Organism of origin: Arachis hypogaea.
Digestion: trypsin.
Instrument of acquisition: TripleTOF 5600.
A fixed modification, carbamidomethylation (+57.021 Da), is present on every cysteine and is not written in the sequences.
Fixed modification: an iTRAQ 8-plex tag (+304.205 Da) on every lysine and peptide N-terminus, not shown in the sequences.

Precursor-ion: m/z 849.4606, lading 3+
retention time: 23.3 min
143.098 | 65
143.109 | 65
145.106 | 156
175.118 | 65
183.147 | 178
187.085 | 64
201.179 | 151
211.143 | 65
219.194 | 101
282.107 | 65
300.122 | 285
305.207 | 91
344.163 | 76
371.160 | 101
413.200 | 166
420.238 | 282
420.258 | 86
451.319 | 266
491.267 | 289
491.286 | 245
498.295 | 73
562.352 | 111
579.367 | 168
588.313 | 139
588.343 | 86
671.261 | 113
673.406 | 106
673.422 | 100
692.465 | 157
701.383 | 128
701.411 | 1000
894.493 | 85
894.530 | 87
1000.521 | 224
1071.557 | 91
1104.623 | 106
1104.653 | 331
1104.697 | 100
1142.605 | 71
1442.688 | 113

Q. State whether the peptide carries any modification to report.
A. No, nothing to report.

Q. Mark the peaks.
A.
451.32: y1+ +K
579.37: y2+ +Q
692.47: y3+ +I
894.53: y5+ +SD
1104.65: y7+ +PL
588.34: y8++ +A
420.24: b1+ +D
491.29: b2+ +A
701.41: b4+ +PL
1000.52: b7+ +PSD
1071.56: b8+ +A
1142.61: b9+ +A
1442.69: b12+ +NDA
562.35: y2-NH3+
183.15: int. PL-CO
211.14: int. PL
413.20: int. LPSD

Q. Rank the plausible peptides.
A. DAPLPSDAANDAPLSDIQK
Confidence: 99%

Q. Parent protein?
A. THO1-MOS11 C-terminal domain-containing protein (Ahy_B06g082135, A0A444YN04), residues 60 to 78 (other genes whose proteins hold it: 1).